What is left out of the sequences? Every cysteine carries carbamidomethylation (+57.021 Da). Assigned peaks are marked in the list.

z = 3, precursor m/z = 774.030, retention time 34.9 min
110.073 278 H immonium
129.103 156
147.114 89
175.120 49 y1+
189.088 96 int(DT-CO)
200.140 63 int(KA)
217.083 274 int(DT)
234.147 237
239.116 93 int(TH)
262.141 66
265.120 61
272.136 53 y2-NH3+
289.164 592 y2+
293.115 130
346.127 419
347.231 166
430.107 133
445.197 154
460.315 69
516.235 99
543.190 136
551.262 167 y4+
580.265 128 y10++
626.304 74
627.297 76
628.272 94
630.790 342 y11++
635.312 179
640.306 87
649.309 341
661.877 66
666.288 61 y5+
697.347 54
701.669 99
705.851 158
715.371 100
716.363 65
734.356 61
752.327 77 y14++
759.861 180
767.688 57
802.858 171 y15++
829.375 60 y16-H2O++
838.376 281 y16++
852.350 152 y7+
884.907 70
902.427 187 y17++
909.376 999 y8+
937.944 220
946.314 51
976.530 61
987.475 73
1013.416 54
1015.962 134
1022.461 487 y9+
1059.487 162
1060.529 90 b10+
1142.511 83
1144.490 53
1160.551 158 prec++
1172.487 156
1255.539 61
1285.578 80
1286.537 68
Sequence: (ac)-VFEVKATAGDTHLGGEDFDNR, probability 90%
Modified residues: acetylation on the N-terminus; Calculated monoisotopic mass: 2319.0768 Da; Share of listed intensity explained: 50%; Backbone bonds with an ion: 13 of 20; Order not fixed by the main ion series: V1-V4, A8-D10, G15-E16, F18-D19

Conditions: Source species: Homo sapiens. Fragmentation technique: HCD.